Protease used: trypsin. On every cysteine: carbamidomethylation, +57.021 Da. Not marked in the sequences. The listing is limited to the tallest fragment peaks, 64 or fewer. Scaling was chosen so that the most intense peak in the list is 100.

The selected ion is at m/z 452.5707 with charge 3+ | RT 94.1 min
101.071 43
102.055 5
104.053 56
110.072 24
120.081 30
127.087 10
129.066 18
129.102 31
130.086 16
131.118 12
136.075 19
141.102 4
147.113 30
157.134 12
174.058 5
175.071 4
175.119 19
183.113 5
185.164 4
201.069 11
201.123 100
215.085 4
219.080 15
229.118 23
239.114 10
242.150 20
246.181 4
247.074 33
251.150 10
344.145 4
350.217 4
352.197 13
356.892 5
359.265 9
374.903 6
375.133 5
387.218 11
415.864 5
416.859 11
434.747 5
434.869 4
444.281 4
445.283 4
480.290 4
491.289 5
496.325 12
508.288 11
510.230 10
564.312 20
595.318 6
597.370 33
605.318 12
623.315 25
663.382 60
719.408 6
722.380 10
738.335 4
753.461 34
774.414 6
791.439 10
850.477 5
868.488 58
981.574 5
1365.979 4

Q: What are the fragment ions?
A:
147.113,y1 +K
246.181,y2 +V
359.265,y3 +I
496.325,y4 +H
597.370,y5 +T
753.461,y7 +GV
868.488,y8 +D
434.747,y8^2
981.574,y9 +I
491.289,y9^2
129.066,b2 +GA
375.133,b4 +MD
129.102,y1-H2O
130.086,y1-NH3
850.477,y8-H2O
605.318,y11-H2O^2
101.071,a2
344.145,internal DID
350.217,internal HIV
352.197,internal THI
104.053,immonium M
110.072,immonium H

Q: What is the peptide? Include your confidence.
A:
1) GAMDIDGVTHIVK (prob. 99%)

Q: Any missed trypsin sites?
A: It has none.

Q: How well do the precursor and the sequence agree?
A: The deviation from the calculated m/z of 452.5711 is -0.9 ppm.

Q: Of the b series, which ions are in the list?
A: b2 and b4.